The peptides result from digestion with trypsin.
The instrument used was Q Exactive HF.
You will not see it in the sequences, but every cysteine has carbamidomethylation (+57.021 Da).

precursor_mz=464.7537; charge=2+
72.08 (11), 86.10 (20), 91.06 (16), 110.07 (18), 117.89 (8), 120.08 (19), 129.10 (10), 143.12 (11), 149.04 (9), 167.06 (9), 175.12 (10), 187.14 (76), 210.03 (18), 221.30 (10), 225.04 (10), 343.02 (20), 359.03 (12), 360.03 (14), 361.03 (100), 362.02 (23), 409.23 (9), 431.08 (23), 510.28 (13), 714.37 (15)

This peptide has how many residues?
A total of 8 residues.

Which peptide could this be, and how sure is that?
- TLGFTHPR - 0.99

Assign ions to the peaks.
175.12 -> y1; 409.23 -> y3; 510.28 -> y4; 714.37 -> y6; 187.14 -> a2; 86.10 -> Imm-L/I; 110.07 -> Imm-H; 120.08 -> Imm-F

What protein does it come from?
Pseudouridine synthase (rluD, A0A0H2UPM0), residues 264 to 271.

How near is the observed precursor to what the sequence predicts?
Theoretical m/z = 464.7536, thus error = +0.2 ppm.

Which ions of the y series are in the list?
y1, y3, y4 and y6.

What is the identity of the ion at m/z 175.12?
The peak at m/z 175.12 comes from y1, that is, the last residue (R), charge 1+.